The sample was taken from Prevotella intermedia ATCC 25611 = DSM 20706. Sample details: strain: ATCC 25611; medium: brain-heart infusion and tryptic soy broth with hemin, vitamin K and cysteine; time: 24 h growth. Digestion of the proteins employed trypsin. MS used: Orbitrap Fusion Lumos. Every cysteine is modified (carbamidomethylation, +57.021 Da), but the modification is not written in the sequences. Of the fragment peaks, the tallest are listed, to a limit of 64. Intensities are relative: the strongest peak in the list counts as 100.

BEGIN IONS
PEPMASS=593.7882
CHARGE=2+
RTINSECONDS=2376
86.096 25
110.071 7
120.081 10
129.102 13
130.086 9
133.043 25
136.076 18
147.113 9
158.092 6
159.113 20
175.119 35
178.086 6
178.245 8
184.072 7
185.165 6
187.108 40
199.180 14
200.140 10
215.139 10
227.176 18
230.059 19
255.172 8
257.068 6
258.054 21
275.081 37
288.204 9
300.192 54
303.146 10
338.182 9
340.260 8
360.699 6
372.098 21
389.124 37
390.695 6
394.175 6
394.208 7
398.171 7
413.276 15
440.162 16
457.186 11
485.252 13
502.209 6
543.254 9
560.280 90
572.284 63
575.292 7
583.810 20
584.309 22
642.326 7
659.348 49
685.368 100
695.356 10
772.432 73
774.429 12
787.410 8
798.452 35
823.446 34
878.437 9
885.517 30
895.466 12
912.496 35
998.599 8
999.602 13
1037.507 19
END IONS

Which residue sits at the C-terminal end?
Arginine, symbol R.

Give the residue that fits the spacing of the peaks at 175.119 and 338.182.
Spacing 163.063 -> tyrosine (Y), residue mass 163.063.

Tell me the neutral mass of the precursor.
With 1.00728 as the proton mass, (m/z − 1.00728) × 2 = 1185.562 Da.

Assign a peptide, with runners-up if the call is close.
CNNILSFYR [confident]

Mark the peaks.
175.119 is y1, 338.182 is y2, 485.252 is y3, 572.284 is y4, 685.368 is y5, 798.452 is y6, 912.496 is y7, 275.081 is b2, 389.124 is b3, 502.209 is b4, 158.092 is y1-NH3, 895.466 is y7-NH3, 257.068 is b2-H2O, 258.054 is b2-NH3, 372.098 is b3-NH3, 133.043 is a1, 398.171 is int SFY, 86.096 is imm L/I, 120.081 is imm F, 136.076 is imm Y

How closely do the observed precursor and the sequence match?
The error is +1.5 ppm, given a calculated m/z of 593.7873.

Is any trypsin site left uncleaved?
None were missed.

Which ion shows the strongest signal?
The peak at m/z 685.368 belongs to y5, i.e. the last 5 residues (LSFYR), charge 1+.

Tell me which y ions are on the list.
y1, y2, y3, y4, y5, y6 and y7.